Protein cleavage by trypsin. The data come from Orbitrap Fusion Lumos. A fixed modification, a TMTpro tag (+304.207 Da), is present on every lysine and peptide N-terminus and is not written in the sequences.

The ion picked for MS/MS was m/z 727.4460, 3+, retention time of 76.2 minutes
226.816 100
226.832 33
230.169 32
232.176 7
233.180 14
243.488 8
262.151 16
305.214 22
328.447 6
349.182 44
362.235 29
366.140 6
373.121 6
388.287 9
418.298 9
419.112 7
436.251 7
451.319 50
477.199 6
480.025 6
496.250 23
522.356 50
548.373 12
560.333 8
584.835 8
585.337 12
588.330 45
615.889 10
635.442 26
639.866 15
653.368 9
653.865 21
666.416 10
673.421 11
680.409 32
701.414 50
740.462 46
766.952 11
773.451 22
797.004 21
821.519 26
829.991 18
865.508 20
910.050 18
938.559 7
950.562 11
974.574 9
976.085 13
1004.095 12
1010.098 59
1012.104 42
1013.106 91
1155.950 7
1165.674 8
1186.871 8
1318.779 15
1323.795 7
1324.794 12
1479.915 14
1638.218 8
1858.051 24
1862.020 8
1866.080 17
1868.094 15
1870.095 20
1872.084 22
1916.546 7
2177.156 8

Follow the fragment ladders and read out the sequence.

For precursor m/z 727.4460 and charge 3+: neutral mass 2179.316 Da.

y series, read from the C-terminus, starting from water plus a proton (19.018):
y1 451.319: +432.301 = K(+304.21)
y2 522.356: +71.037 = A
y3 635.442: +113.086 = L/I
y4 821.519: +186.077 = W
y5 950.562: +129.043 = E
y7 1479.915: +529.353 = maybe K(+304.21) + P; order not shown
From the end of the y ladder to the whole peptide (MH+): 700.41 = a gap, not read here

From a start of one proton (1.007), the b ions read from the N-terminal end:
b1 362.235: +361.228 = G with the terminal +304.21
b3 588.330: +226.095 = maybe E + P; order not shown
b4 701.414: +113.084 = L/I

Result: G(226.095 Da)L(529.353 Da)EWLAK, incomplete where a mass is shown. Read L as L or I.

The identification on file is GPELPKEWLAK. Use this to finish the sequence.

Gap 226.095 -> PE (226.095)
Gap 529.353 -> PK[TMTpro] (529.355)
Whole peptide: calculated 2179.319 Da, measured 2179.316.

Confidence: 0.99
Peaks accounted for: 305.214 [tag ion] | 362.235 [b1+] | 451.319 [y1+] | 522.356 [y2+] | 560.333 [a3+] | 588.330 [b3+] | 615.889 [b6++] | 635.442 [y3+] | 673.421 [a4+] | 680.409 [b7++] | 701.414 [b4+] | 740.462 [y7++] | 773.451 [b8++] | 797.004 [y8++] | 821.519 [y4+] | 829.991 [b9++] | 865.508 [b10++] | 910.050 [y10++] | 950.562 [y5+] | 1479.915 [y7+]